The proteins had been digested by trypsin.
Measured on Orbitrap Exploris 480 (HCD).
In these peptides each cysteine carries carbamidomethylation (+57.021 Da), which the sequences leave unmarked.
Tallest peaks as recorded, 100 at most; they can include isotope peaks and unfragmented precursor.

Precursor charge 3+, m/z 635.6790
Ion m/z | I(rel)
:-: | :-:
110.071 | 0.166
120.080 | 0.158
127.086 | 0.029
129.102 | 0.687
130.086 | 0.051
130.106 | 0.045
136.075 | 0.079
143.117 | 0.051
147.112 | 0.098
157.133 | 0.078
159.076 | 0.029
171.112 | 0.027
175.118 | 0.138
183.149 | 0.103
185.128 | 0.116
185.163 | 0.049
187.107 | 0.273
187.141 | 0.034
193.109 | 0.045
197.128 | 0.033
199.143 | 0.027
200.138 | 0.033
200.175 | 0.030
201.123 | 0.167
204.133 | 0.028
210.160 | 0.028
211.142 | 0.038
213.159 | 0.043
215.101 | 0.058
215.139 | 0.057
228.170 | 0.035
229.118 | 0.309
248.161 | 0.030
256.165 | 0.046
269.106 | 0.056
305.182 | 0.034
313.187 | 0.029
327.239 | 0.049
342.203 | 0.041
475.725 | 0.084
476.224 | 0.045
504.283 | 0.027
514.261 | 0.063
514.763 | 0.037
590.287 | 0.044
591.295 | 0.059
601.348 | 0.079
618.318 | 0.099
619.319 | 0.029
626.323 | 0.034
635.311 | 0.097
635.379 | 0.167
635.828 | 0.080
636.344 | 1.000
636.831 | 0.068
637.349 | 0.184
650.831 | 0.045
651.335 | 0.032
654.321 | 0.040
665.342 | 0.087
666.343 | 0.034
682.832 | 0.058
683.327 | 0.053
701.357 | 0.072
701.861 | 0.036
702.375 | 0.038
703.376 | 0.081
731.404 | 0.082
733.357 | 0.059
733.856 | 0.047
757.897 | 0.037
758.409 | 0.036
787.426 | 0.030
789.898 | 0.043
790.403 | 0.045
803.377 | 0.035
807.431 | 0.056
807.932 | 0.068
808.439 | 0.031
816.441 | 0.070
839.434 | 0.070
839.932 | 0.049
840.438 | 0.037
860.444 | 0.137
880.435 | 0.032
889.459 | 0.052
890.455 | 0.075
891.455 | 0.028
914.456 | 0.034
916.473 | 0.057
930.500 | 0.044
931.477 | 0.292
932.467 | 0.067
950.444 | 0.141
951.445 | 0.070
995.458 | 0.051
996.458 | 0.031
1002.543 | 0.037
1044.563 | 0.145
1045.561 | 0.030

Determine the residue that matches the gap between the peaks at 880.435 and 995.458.
A difference of 115.023 is observed; it matches aspartate (D), residue mass 115.027.

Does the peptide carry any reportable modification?
Yes - oxidation on M14.

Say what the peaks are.
175.118 y1; 665.342 y5; 880.435 y7; 995.458 y8; 654.321 y11^2; 682.832 y12^2; 733.357 y13^2; 789.898 y14^2; 839.434 y15^2; 228.170 b2; 327.239 b3; 601.348 y5-CH4SO; 650.831 y12-CH4SO^2; 701.357 y13-CH4SO^2; 757.897 y14-CH4SO^2; 807.431 y15-CH4SO^2; 210.160 b2-H2O; 211.142 b2-NH3; 200.175 a2; 120.080 Imm-F; 651.335 y12-CH4SO^2 M+1; 666.343 y5 M+1; 701.861 y13-CH4SO^2 M+1; 733.856 y13^2 M+1; 790.403 y14^2 M+1; 807.932 y15-CH4SO^2 M+1; 808.439 y15-CH4SO^2 M+2; 839.932 y15^2 M+1; 840.438 y15^2 M+2; 996.458 y8 M+1

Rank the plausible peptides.
KVVLTGPSKDNTPM(+15.99)FVR (99%)

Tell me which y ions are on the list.
y1, y5, y7, y8, y11, y12, y13, y14 and y15.

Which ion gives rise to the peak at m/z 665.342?
The peak at m/z 665.342 is the ion y5, which here means the last 5 residues (PMFVR), charge 1+.